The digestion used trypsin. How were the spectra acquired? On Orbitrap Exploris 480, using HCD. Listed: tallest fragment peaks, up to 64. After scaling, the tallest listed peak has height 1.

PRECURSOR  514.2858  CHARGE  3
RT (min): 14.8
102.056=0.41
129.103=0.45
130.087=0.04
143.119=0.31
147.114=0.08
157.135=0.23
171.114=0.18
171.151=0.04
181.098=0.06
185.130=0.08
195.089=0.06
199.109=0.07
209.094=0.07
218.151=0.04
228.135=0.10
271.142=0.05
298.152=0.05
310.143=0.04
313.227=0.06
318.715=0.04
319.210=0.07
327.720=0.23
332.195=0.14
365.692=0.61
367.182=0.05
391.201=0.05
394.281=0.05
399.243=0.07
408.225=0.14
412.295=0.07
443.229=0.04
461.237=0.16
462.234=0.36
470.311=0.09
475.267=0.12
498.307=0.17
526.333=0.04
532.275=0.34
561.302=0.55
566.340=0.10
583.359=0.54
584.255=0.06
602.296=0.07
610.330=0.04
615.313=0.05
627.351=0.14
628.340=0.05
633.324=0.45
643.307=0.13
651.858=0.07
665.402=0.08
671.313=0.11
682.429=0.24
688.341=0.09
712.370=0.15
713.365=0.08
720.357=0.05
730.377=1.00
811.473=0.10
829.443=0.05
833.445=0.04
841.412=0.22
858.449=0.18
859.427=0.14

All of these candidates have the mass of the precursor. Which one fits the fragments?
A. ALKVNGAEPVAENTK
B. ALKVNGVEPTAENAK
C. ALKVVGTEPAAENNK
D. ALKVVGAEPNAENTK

Choice B, ALKVNGVEPTAENAK.

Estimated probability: 0.99
Assignments: 730.377: y7, 365.692: y7(2+), 583.359: b6, 129.103: y1-H2O, 633.324: y6, 102.056: imm E, 532.275: y5, 682.429: b7, 157.135: a2, 841.412: y8-H2O, 171.114: internal-PT-CO, 461.237: y4, 712.370: y7-H2O, 859.427: y8, 332.195: y3, 811.473: b8, 185.130: b2, 147.114: y1, 665.402: b7-NH3, 412.295: b4, 199.109: internal-PT, 181.098: internal-PT-H2O, 313.227: b3, 394.281: b4-H2O, 615.313: y6-H2O, 271.142: internal-VNG, 130.087: y1-NH3, 443.229: y4-H2O, 218.151: y2, 526.333: b5